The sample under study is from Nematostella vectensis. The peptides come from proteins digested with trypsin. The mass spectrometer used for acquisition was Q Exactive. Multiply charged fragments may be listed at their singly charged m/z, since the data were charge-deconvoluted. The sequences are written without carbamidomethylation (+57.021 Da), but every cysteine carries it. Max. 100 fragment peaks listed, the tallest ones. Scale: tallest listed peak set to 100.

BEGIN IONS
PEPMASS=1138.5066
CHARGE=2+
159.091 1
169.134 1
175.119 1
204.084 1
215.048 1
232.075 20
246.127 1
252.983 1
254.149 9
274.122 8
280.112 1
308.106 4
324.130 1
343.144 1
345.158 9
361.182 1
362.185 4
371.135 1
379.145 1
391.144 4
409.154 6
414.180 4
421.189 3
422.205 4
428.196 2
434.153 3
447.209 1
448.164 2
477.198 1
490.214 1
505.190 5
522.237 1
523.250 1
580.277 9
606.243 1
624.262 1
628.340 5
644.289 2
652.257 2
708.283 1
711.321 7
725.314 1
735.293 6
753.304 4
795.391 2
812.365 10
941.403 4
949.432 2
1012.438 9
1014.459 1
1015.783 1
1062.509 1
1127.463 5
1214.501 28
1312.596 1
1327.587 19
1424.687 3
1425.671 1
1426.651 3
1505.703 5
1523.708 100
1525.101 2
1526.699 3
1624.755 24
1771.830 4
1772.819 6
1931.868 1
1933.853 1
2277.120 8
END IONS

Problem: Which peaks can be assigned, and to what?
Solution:
| m/z | ion |
|---|---|
| 422.205 | y4 |
| 523.250 | y5 |
| 580.277 | y6 |
| 711.321 | y7 |
| 812.365 | y8 |
| 941.403 | y9 |
| 1012.438 | y10 |
| 1127.463 | y11 |
| 1214.501 | y12 |
| 1327.587 | y13 |
| 1426.651 | y14 |
| 1523.708 | y15 |
| 1624.755 | y16 |
| 1771.830 | y17 |
| 1931.868 | y18 |
| 232.075 | b2 |
| 345.158 | b3 |
| 505.190 | b4 |
| 652.257 | b5 |
| 753.304 | b6 |
| 949.432 | b8 |
| 1062.509 | b9 |
| 1505.703 | y15-H2O |
| 1014.459 | y19-NH3 2+ |
| 735.293 | b6-H2O |
| 204.084 | a2 |
| 624.262 | a5 |
| 725.314 | a6 |
| 246.127 | CL-CO internal |
| 274.122 | CL internal |
| 280.112 | CF-CO internal |
| 308.106 | CF internal |
| 391.144 | CFT-H2O internal |
| 409.154 | CFT internal |
| 421.189 | LCF internal |
| 434.153 | CLC internal |
| 522.237 | LCFT internal |
| 1772.819 | y17 iso1 |

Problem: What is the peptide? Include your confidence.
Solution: ACLCFTPVISDAETMGTSGMK (confidence 99%)

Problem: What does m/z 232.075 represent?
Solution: m/z 232.075 = b2; the first 2 residues (AC), charge 1+.